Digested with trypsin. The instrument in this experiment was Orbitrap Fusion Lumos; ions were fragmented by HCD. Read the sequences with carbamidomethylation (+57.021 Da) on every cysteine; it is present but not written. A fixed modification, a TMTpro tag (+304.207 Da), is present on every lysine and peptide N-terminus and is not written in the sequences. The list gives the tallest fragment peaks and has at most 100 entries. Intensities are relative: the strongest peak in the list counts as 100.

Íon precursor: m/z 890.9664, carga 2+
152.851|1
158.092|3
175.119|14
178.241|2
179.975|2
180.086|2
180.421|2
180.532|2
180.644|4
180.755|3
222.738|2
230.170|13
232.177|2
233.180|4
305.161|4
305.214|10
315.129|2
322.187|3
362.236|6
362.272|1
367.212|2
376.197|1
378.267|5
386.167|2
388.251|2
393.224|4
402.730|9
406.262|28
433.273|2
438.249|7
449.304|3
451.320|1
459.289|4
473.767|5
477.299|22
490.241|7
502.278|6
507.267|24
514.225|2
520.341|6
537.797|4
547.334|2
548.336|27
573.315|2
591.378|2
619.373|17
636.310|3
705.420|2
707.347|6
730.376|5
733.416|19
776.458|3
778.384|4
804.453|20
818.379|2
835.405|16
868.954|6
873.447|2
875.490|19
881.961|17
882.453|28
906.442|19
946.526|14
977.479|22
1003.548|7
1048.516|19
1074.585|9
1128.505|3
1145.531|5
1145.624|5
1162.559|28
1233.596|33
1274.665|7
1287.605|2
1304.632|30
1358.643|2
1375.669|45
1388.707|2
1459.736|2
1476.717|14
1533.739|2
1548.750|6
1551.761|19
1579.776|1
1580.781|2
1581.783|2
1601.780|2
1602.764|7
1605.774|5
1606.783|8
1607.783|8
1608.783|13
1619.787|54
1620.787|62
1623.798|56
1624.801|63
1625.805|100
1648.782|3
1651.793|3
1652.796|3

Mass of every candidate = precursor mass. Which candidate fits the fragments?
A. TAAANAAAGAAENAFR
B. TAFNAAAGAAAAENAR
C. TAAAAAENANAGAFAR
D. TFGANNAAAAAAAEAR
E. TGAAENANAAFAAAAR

A

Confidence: very high, 99%
Assignments:
y1-NH3: 158.092
y1: 175.119
y2-NH3: 305.161
cleaved tag: 305.214
internal AEN: 315.129
y2: 322.187
y3-NH3: 376.197
a1: 378.267
internal AAEN: 386.167
y3: 393.224
b1: 406.262
a2: 449.304
b2-H2O: 459.289
b2: 477.299
y4-NH3: 490.241
y4: 507.267
a3: 520.341
b3: 548.336
a4: 591.378
b4: 619.373
y5: 636.310
a5: 705.420
y6: 707.347
b5: 733.416
a6: 776.458
y7: 778.384
b6: 804.453
y8-NH3: 818.379
y8: 835.405
b7: 875.490
p-H2O²⁺: 881.961
p-NH3²⁺: 882.453
y9: 906.442
b8: 946.526
y10: 977.479
b9: 1003.548
y11: 1048.516
b10: 1074.585
y12-NH3: 1145.531
b11: 1145.624
y12: 1162.559
y13: 1233.596
b12: 1274.665
y14-NH3: 1287.605
y14: 1304.632
y15-NH3: 1358.643
y15: 1375.669
b13: 1388.707
b14: 1459.736